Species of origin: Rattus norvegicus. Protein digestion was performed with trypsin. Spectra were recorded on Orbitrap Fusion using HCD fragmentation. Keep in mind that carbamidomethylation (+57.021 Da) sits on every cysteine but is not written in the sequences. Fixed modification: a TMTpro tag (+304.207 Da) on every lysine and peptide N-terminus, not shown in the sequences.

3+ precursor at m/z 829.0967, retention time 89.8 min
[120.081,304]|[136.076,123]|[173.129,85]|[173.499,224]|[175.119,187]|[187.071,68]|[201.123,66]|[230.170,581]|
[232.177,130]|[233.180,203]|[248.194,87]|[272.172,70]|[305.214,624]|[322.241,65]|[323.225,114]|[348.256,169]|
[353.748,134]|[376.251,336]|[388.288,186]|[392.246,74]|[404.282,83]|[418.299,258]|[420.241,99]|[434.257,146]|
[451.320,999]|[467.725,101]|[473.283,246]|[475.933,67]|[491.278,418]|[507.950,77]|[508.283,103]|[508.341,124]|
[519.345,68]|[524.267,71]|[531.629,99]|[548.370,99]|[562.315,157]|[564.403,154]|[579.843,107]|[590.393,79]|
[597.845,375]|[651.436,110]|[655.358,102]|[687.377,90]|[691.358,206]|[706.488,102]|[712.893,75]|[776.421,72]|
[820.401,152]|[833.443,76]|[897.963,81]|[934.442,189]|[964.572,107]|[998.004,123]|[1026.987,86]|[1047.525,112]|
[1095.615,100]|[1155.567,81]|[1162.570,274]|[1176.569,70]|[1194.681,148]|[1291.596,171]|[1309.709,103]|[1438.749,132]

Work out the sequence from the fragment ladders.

The neutral mass calculated from the precursor m/z 829.0967 and charge 3+ is 2484.268 Da.

Starting from water plus a proton (19.018), the y series reads from the C-terminus:
y1 451.320: +432.302 = K(+304.21)
y3 706.488: +255.168 = a mass that would fit R + V
y5 964.572: +258.084 = a mass that would fit E + E
y6 1095.615: +131.043 = M
y7 1194.681: +99.066 = V
y8 1309.709: +115.028 = D
y9 1438.749: +129.040 = E
Last y -> MH+ (whole peptide): 1046.53 = an unread stretch

In the b series, reading runs from the N-terminus and begins at a proton (1.007):
b1 376.251: +375.244 = A with the terminal +304.21
b2 491.278: +115.027 = D
b3 562.315: +71.037 = A
b4 691.358: +129.043 = E
b5 820.401: +129.043 = E
b6 934.442: +114.041 = N
b7 1047.525: +113.083 = L/I
b8 1176.569: +129.044 = E
b9 1291.596: +115.027 = D

Sequence with mass gaps: ADAEENLEDVM<gap 258.084><gap 255.168>K. L stands for leucine or isoleucine, which have the same mass.

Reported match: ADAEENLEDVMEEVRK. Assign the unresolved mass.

Gap 258.084 -> EE (258.085)
Gap 255.168 -> VR (255.170)
The peptide's calculated mass is 2484.266 Da.

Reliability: confident
Marked peaks:
int(DA): 187.071
tag ion: 305.214
a1: 348.256
y3++: 353.748
b1: 376.251
y1: 451.320
b2: 491.278
b3: 562.315
y2-NH3: 590.393
y7++: 597.845
y8++: 655.358
b4: 691.358
y3: 706.488
y10++: 776.421
b5: 820.401
y11++: 833.443
y12++: 897.963
b6: 934.442
y5: 964.572
y14++: 998.004
b7: 1047.525
y6: 1095.615
b8: 1176.569
y7: 1194.681
b9: 1291.596
y8: 1309.709
y9: 1438.749